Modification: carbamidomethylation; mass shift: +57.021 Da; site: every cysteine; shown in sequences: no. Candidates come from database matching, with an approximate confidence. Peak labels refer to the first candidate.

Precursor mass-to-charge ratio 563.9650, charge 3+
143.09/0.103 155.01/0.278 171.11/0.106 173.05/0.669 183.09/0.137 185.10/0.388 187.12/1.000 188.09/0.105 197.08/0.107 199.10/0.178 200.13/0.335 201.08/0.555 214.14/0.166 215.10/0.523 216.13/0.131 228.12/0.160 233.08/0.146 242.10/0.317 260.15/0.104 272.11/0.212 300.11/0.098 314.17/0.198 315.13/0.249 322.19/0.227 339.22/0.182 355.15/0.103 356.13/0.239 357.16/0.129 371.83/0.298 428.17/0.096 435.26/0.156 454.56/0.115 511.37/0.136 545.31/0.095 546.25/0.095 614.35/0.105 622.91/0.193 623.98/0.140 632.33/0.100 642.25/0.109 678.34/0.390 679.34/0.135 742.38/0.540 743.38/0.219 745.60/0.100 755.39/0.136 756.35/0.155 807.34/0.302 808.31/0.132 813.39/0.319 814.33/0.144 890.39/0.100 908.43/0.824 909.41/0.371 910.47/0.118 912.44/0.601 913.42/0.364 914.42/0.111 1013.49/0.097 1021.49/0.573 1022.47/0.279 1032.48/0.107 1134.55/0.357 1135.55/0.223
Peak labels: 185.10 [y1 +R(+10.01)]; 322.19 [y2 +H]; 435.26 [y3 +L]; 678.34 [y5 +NE]; 807.34 [y6 +E]; 908.43 [y7 +T]; 454.56 [y7++]; 1021.49 [y8 +L]; 511.37 [y8++]; 1134.55 [y9 +L]; 632.33 [y10++ +Q]; 745.60 [y12++ +NL]; 201.08 [b2 +AE]; 315.13 [b3 +N]; 428.17 [b4 +L]; 890.39 [y7-H2O]; 183.09 [b2-H2O]; 173.05 [a2]; 679.34 [y5 13C]; 808.31 [y6 13C]; 909.41 [y7 13C]; 1022.47 [y8 13C]; 1135.55 [y9 13C]
Rank 1: AENLQLLTENELHR(+10.01)
Chance of being right: 99%
Mods: a heavy SILAC label on R14
Molecular formula: C65[13C]6H118N18[15N]4O25
Calculated mass: 1688.8721 Da
Precursor error: +0.6 ppm
Cleavages seen: 11 of 13
Protein match: Protein HEXIM1 (HEXIM1, O94992)
Protein positions: 334-347
Taxon: Homo sapiens
Measured neutral mass: 1688.873 Da

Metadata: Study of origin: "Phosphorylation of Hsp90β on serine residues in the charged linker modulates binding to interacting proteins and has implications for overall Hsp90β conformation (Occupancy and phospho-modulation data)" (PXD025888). The sample material stems from Homo sapiens. Acquisition instrument: Orbitrap Fusion. Low-resolution MS/MS; allow 0.5 m/z on fragment masses.